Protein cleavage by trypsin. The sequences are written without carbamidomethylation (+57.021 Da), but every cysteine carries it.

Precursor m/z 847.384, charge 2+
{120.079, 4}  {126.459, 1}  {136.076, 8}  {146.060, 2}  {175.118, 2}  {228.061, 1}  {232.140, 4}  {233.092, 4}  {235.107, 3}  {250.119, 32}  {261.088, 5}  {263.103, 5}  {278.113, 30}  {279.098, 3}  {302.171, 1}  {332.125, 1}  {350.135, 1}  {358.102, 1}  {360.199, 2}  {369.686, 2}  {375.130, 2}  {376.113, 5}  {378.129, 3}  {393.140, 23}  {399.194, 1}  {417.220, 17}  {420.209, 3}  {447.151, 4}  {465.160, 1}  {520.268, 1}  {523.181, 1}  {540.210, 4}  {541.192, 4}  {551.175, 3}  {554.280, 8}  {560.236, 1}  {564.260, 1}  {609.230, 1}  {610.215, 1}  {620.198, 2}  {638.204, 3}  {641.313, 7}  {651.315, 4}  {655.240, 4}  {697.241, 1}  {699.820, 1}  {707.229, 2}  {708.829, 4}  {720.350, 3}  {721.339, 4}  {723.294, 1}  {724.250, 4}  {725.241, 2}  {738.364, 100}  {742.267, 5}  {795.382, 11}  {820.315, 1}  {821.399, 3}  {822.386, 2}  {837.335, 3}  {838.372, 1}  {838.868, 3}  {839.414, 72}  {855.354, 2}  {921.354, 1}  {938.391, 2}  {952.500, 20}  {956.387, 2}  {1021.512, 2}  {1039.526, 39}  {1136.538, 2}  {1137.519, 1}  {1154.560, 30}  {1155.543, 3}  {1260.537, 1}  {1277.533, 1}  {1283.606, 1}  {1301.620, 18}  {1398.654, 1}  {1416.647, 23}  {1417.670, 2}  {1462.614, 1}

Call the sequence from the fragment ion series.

In neutral form, the 2+ precursor at m/z 847.384 has a mass of 1692.753 Da.

Series: y; read from: C-terminus; start: water plus a proton (19.018):
y1 175.118: +156.100 = R
y2 232.140: +57.022 = G
y3 360.199: +128.059 = Q
y4 417.220: +57.021 = G
y5 554.280: +137.060 = H
y6 641.313: +87.033 = S
y7 738.364: +97.051 = P
y8 839.414: +101.050 = T
y9 952.500: +113.086 = L/I
y10 1039.526: +87.026 = S
y11 1154.560: +115.034 = D
y12 1301.620: +147.060 = F
y13 1416.647: +115.027 = D
Spacing between the final y ion and MH+: 277.11 = a gap consistent with N + Y

b series, read from the N-terminus, starting from a proton (1.007):
b2 278.113: +277.106 = a gap consistent with N + Y
b3 393.140: +115.027 = D
b4 540.210: +147.070 = F
b5 655.240: +115.030 = D
b6 742.267: +87.027 = S
b7 855.354: +113.087 = L/I
b(n) 1277.533: +422.179 = a stretch that the mass alone does not identify
b(n) 1462.614: +185.081 = a gap consistent with A + N, or G + Q
From the last b ion to the whole peptide (MH+, less water): 213.14 = a gap consistent with G + R

So far the sequence reads [277.106]DFDSLTPSHGQGR, with masses in place of the unread parts. Read L as L or I.

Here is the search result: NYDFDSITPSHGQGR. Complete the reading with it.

NY accounts for the 277.106 gap (calc. 277.106).
The whole peptide comes to 1692.749 Da, against 1692.753 measured.

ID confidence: confident
Fragment matches: 175.12 -> y(1), 232.14 -> y(2), 360.20 -> y(3), 417.22 -> y(4), 554.28 -> y(5), 641.31 -> y(6), 738.36 -> y(7), 369.69 -> y(7)²⁺, 839.41 -> y(8), 420.21 -> y(8)²⁺, 952.50 -> y(9), 1039.53 -> y(10), 520.27 -> y(10)²⁺, 1154.56 -> y(11), 1301.62 -> y(12), 651.32 -> y(12)²⁺, 1416.65 -> y(13), 708.83 -> y(13)²⁺, 278.11 -> b(2), 393.14 -> b(3), 540.21 -> b(4), 655.24 -> b(5), 742.27 -> b(6), 855.35 -> b(7), 1277.53 -> b(11), 1462.61 -> b(13), 720.35 -> y(7)-H2O, 721.34 -> y(7)-NH3, 821.40 -> y(8)-H2O, 822.39 -> y(8)-NH3, 1021.51 -> y(10)-H2O, 1136.54 -> y(11)-H2O, 1137.52 -> y(11)-NH3, 1283.61 -> y(12)-H2O, 699.82 -> y(13)-H2O²⁺, 261.09 -> b(2)-NH3, 375.13 -> b(3)-H2O, 376.11 -> b(3)-NH3, 523.18 -> b(4)-NH3, 638.20 -> b(5)-NH3, 724.25 -> b(6)-H2O, 725.24 -> b(6)-NH3, 837.34 -> b(7)-H2O, 938.39 -> b(8)-H2O, 723.29 -> b(13)-NH3²⁺, 250.12 -> a(2), 838.37 -> parent-H2O²⁺, 838.87 -> parent-NH3²⁺, 235.11 -> internal DF-CO, 263.10 -> internal DF, 279.10 -> internal YD, 302.17 -> internal SIT, 332.13 -> internal FDS-H2O, 350.14 -> internal FDS, 378.13 -> internal DFD, 465.16 -> internal DFDS, 541.19 -> internal YDFD, 120.08 -> F immonium, 136.08 -> Y immonium